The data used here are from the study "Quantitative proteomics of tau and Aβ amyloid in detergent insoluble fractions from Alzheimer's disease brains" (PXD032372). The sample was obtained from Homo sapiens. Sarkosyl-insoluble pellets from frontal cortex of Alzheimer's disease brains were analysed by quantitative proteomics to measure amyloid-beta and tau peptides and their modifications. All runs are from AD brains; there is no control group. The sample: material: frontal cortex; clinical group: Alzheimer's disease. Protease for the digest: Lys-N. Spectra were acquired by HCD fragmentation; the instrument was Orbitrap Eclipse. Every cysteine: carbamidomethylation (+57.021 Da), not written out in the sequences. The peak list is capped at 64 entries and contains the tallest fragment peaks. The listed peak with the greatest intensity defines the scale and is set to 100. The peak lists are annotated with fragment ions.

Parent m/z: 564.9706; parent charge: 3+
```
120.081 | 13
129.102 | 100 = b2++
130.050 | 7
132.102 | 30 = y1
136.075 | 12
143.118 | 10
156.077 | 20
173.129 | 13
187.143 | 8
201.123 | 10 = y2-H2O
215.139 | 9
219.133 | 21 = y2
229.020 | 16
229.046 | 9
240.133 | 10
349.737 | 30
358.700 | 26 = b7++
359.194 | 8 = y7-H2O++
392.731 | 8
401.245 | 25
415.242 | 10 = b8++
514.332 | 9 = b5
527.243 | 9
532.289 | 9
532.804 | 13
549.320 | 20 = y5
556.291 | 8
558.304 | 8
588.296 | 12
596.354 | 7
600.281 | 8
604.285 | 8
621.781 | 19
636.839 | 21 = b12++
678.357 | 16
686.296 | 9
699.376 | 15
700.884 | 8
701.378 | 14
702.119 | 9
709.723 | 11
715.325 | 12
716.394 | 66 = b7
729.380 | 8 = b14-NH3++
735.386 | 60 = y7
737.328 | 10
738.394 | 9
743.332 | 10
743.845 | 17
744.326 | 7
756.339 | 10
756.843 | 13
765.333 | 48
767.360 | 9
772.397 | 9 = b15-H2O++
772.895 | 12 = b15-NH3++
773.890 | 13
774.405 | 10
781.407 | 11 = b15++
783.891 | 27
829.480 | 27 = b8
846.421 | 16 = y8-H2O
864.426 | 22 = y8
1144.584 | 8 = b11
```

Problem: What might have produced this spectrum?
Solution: KKGLSSDLEGEKTTSL (99%)